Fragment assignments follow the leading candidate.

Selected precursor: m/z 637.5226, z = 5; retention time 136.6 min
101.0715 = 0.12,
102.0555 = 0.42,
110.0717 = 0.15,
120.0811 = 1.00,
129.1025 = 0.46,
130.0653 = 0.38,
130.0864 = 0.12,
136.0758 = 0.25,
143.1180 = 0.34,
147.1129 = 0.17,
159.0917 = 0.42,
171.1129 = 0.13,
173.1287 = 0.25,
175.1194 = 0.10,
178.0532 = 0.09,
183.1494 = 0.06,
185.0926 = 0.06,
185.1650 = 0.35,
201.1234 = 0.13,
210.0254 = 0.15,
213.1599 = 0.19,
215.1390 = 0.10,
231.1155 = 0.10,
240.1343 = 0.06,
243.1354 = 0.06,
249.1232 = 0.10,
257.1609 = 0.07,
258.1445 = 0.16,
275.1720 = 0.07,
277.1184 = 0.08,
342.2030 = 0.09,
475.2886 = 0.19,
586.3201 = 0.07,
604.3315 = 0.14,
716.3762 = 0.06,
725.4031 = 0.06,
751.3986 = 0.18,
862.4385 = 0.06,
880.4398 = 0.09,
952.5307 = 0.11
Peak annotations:
Imm-Q 101.07
Imm-E 102.06
Imm-F 120.08
y1-H2O 129.10
y1-NH3 130.09
y1 147.11
Imm-W 159.09
internal SL-CO 173.13
a2 185.17
internal SL 201.12
b2 213.16
internal LE-CO 215.14
internal LE 243.14
internal EF-CO 249.12
y2-H2O 257.16
y2-NH3 258.14
y2 275.17
internal EF 277.12
b3 342.20
y4 475.29
y5-H2O 586.32
y5 604.33
y6 751.40
y7-H2O 862.44
y7 880.44
Candidate: VLELNKKQESEDTAKAGFWEEFESLQK
Chance of being right: 0.90
Monoisotopic mass: 3182.5772 Da
Error: -0.2 ppm
Matched intensity: 71%
Bond coverage: 8 of 26
Source protein: Tyrosine-protein phosphatase non-receptor type 6 (PTPN6, P29350)
Location: 227-253
Precursor neutral mass: 3182.577 Da

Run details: Derived from Homo sapiens. Conditions of this sample: material: peripheral blood mononuclear cells; treatment: inflammatory stimulation; extract: nuclear proteins; method: Q Exactive LC-MS/MS. The digesting enzyme was trypsin. Precursors were fragmented using HCD.